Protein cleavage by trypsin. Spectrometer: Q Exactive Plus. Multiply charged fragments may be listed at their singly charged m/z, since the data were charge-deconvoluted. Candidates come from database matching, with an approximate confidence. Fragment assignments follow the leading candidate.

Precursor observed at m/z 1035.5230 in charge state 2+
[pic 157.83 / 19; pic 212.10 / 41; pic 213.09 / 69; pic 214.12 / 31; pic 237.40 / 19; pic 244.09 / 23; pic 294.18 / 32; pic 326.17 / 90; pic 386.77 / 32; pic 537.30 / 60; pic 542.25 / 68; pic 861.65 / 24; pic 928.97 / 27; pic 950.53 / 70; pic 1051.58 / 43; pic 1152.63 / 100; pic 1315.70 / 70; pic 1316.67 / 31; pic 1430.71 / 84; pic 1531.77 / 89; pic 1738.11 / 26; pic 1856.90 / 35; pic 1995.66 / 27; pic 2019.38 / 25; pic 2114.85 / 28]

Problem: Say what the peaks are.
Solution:
y2 +FK	294.18
y5 +SGV	537.30
y9	950.53
y10 +T	1051.58
y11 +T	1152.63
y12 +Y	1315.70
y13 +D	1430.71
y14 +T	1531.77
y17 +PDL	1856.90
y17++	928.97
b2 +VN	214.12
int NP	212.10
int PD	213.09
int PDL	326.17
int PDLTD	542.25

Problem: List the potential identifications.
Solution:
  VNPDLTDYTTTQALSGVFK	0.99

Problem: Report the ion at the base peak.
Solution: mz=1152.63; ion=y11; description=the last 11 residues (TTTQALSGVFK), charge 1+

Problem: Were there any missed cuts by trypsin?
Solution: It has none.

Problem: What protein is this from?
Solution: DUF4197 domain-containing protein (SAMN05444388_10568, A0A1M5NN67), residues 190 to 208 (shared; other genes: 1).

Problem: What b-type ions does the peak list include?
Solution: b2.